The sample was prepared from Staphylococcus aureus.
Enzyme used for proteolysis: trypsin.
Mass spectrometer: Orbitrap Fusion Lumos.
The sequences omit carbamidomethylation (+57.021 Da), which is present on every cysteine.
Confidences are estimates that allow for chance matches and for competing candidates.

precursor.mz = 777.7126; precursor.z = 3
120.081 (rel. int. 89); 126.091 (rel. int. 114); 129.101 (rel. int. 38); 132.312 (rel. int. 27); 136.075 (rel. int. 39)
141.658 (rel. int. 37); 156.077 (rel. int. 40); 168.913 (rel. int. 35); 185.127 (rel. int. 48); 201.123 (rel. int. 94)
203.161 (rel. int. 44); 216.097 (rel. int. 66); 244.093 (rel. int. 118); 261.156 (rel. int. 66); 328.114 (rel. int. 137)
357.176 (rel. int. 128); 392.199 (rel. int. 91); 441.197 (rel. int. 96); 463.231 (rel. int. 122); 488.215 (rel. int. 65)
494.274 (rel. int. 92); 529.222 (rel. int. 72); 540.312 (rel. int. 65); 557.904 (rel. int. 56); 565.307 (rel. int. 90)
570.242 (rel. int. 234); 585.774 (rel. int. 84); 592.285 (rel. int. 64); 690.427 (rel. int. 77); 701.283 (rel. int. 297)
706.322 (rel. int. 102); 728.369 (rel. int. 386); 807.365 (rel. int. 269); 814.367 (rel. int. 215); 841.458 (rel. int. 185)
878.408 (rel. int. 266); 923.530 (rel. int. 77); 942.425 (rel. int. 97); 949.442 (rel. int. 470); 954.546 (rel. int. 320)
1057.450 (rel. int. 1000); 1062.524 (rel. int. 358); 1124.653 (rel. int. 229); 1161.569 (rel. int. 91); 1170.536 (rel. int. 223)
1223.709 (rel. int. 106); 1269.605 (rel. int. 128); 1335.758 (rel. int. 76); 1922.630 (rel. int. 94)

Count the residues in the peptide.
Length: 21 residues.

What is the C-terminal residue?
That is lysine (K).

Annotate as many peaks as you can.
- y1-H2O, 129.10
- int LA, 185.13
- int TN, 216.10
- int QD, 244.09
- y2, 261.16
- b3, 328.11
- int LQD, 357.18
- y3, 392.20
- b4, 441.20
- y4, 463.23
- int MLQD, 488.22
- b5, 570.24
- y5, 592.29
- b6, 701.28
- y6, 706.32
- y7, 807.37
- b7, 814.37
- y8, 878.41
- b8, 942.43
- y9, 949.44
- b9, 1057.45
- y10, 1062.52
- b10, 1170.54
- b11, 1269.61

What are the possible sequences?
PDDIEMLQDLVLAATNEAMNK, firm

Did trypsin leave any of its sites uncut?
Zero.

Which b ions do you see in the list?
b3, b4, b5, b6, b7, b8, b9, b10 and b11.